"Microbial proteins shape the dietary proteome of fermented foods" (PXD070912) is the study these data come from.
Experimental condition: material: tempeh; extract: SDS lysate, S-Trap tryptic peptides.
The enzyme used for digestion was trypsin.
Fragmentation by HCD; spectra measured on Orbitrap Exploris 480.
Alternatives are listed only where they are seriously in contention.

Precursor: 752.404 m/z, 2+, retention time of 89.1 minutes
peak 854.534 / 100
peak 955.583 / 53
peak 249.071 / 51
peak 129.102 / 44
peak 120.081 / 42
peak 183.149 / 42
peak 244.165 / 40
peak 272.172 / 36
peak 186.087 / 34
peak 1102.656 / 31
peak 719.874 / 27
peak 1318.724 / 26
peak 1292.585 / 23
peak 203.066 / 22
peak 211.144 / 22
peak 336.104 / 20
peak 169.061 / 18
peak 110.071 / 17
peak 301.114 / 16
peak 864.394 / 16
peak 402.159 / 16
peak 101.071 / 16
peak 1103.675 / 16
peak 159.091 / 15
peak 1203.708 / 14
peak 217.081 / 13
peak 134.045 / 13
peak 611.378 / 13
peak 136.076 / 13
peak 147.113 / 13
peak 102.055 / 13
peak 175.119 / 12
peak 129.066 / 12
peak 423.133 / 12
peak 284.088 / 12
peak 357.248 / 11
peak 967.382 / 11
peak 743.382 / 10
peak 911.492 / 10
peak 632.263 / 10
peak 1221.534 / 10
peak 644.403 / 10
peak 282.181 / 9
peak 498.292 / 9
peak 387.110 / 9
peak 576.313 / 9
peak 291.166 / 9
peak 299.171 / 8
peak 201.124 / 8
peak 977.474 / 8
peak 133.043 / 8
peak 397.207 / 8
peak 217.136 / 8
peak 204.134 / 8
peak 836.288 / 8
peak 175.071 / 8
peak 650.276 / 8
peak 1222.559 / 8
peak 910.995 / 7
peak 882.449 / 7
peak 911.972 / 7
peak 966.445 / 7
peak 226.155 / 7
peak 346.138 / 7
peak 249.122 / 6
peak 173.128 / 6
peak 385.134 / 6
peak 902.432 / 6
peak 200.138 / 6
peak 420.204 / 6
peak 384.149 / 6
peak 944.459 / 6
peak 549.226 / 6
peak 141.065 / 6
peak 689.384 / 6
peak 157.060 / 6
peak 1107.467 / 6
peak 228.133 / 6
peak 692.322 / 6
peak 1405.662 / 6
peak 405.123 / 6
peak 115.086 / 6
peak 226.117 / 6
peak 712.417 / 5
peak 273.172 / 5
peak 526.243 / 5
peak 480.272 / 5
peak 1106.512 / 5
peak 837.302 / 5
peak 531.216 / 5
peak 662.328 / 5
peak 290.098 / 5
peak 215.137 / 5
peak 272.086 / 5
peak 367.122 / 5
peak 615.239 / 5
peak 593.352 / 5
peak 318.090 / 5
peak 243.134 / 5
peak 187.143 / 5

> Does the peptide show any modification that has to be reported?
No, none to report.

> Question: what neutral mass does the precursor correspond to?
Using (m/z − 1.00728) × 2, the mass is 1502.793 Da.

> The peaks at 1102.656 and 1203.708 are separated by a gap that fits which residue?
It works out to 101.052, which fits threonine (T) (residue mass 101.048).

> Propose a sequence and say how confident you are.
1) GQDTFTPISSILPK - 0.99

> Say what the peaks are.
101.071 [Imm-Q]; 120.081 [Imm-F]; 129.102 [y1-H2O]; 147.113 [y1]; 169.061 [b2-NH3]; 186.087 [b2]; 226.155 [y2-H2O]; 244.165 [y2]; 284.088 [b3-NH3]; 301.114 [b3]; 357.248 [y3]; 384.149 [b4-H2O]; 385.134 [b4-NH3]; 402.159 [b4]; 498.292 [internal PISSI]; 531.216 [b5-H2O]; 549.226 [b5]; 593.352 [y11-H2O(2+)]; 611.378 [internal PISSIL]; 632.263 [b6-H2O]; 644.403 [y6]; 650.276 [b6]; 854.534 [y8]; 955.583 [y9]; 1102.656 [y10]; 1203.708 [y11]; 1318.724 [y12]

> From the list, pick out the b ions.
b2, b3, b4, b5 and b6.

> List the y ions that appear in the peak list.
y1, y2, y3, y6, y8, y9, y10, y11 and y12.

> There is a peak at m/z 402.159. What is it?
The signal at m/z 402.159 corresponds to b4, namely the first 4 residues (GQDT), charge 1+.